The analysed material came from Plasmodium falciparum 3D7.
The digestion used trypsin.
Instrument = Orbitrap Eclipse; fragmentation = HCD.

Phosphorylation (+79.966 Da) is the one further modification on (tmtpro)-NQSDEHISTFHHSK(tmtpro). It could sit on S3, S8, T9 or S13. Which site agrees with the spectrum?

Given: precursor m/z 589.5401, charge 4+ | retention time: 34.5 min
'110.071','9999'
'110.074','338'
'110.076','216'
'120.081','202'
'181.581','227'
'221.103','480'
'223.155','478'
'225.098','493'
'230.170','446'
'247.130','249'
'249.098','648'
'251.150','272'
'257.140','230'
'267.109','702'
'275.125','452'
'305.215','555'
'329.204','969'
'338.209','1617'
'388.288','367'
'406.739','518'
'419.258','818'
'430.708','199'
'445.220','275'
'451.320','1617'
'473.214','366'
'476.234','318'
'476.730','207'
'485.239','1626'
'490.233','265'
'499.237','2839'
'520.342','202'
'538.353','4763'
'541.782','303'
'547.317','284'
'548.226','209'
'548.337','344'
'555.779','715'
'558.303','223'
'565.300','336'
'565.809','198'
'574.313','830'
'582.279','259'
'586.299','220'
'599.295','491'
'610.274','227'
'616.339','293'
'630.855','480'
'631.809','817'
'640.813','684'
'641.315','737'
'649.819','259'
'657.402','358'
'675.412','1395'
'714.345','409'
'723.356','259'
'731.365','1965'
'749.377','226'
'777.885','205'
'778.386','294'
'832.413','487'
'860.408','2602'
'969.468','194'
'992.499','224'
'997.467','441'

There is a fit between b(6)(2+) at 548.226, y(7)(2+) at 574.313 and y(8)(2+) at 630.855 and S3, and none between b(6)(2+) at 548.226, y(7)(2+) at 574.313 and y(8)(2+) at 630.855 and S8. S3 accounts for b(6)(2+) at 548.226, y(7)(2+) at 574.313 and y(8)(2+) at 630.855, which T9 cannot do. Fits S3, not S13: y(3)(2+) at 338.209, y(2) at 538.353 and y(3) at 675.412. The residue carrying it is S3: (tmtpro)-NQS(ph)DEHISTFHHSK(tmtpro).

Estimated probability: 99%
Peak assignments: 110.071 is immonium H, 120.081 is immonium F, 223.155 is HI-CO internal, 225.098 is HS internal, 247.130 is HH-CO internal, 249.098 is EH-H2O internal, 251.150 is HI internal, 267.109 is EH internal, 275.125 is HH internal, 305.215 is intact tag, 329.204 is y(3)-H2O(2+), 338.209 is y(3)(2+), 406.739 is y(4)(2+), 419.258 is b(1), 451.320 is y(1), 473.214 is STFH internal, 499.237 is b(6)-H3PO4(2+), 520.342 is y(2)-H2O, 538.353 is y(2), 547.317 is b(2), 548.226 is b(6)(2+), 555.779 is b(7)-H3PO4(2+), 574.313 is y(7)(2+), 599.295 is b(8)-H3PO4(2+), 616.339 is b(3)-H3PO4, 630.855 is y(8)(2+), 649.819 is b(9)-H3PO4(2+), 657.402 is y(3)-H2O, 675.412 is y(3), 723.356 is b(10)-H3PO4(2+), 731.365 is b(4)-H3PO4, 860.408 is b(5)-H3PO4, 997.467 is b(6)-H3PO4